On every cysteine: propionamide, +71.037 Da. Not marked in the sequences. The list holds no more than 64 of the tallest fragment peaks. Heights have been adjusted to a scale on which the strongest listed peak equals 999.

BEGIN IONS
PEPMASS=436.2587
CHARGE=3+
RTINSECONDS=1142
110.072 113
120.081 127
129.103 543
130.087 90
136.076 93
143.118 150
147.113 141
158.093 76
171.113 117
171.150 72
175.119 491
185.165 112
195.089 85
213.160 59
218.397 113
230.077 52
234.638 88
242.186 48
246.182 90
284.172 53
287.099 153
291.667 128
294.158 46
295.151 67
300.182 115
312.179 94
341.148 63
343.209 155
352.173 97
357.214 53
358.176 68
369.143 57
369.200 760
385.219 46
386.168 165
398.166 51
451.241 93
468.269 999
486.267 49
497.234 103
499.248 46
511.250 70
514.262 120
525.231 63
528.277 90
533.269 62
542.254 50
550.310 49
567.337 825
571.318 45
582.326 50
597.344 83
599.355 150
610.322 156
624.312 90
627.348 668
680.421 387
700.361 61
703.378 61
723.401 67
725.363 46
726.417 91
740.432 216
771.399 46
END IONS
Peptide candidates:
1. IKDNGVIVVGHR (prob. 0.99)
Formula: C57H99N19O16; Calculated mass: 1305.7517 Da; Precursor mass error: +2.0 ppm; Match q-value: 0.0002; Measured neutral mass: 1305.754 Da; Order taken from the database: N4-G5
Ion assignments: 110.072 -> immonium H; 158.093 -> y1-NH3; 175.119 -> y1; 185.165 -> internal-VI-CO; 195.089 -> internal-GH; 213.160 -> internal-VI; 230.077 -> internal-DN; 234.638 -> y4(2+); 242.186 -> b2; 284.172 -> y5(2+); 287.099 -> internal-DNG; 294.158 -> internal-VGH; 295.151 -> y2-NH3; 312.179 -> y2; 352.173 -> y3-NH3; 357.214 -> b3; 358.176 -> internal-KDN; 369.200 -> y3; 386.168 -> internal-DNGV; 451.241 -> y4-NH3; 468.269 -> y4; 511.250 -> b5-NH3; 528.277 -> b5; 550.310 -> y5-NH3; 567.337 -> y5; 597.344 -> y11(2+); 599.355 -> a6; 610.322 -> b6-NH3; 627.348 -> b6; 680.421 -> y6; 723.401 -> b7-NH3; 740.432 -> b7

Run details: The digesting enzyme was trypsin. These spectra were measured on Q Exactive.